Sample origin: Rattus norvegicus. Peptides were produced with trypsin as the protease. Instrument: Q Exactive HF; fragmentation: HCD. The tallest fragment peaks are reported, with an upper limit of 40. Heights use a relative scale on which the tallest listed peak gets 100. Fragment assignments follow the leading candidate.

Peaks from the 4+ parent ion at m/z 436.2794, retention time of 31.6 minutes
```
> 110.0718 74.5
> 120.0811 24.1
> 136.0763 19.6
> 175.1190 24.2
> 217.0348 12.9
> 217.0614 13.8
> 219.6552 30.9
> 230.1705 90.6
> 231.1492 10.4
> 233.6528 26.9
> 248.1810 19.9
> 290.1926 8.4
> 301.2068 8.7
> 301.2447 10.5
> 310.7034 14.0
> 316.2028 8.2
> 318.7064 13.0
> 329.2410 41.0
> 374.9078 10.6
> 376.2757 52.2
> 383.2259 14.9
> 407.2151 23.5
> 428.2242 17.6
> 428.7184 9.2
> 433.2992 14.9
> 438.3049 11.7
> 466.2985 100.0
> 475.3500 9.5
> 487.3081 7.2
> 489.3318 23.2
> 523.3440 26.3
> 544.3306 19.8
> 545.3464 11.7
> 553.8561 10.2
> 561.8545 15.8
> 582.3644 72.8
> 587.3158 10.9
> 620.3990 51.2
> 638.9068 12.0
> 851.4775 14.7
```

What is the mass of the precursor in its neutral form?
With 1.00728 as the proton mass, (m/z − 1.00728) × 4 = 1741.088 Da.

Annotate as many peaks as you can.
110.0718 imm(H); 120.0811 imm(F); 230.1705 whole tag; 233.6528 b2^2; 290.1926 b3^2; 301.2447 a1; 310.7034 y3^2; 318.7064 b4^2; 329.2410 b1; 374.9078 b6^3; 376.2757 y1; 383.2259 b5^2; 438.3049 a2; 466.2985 b2; 487.3081 EK(+229.16) internal; 489.3318 y4^2; 523.3440 y2; 544.3306 GEK(+229.16) internal; 545.3464 y5-NH3^2; 553.8561 y5^2; 561.8545 b6^2; 582.3644 y6^2; 620.3990 y3; 638.9068 y7^2

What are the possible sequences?
(+229.16)-VHLGEK(+229.16)PFK(+229.16) (prob. 99%)

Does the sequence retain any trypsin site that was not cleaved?
There are none.

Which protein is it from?
Zinc finger protein 62 (Zfp62, A0A8I6GD67), residues 715 to 723.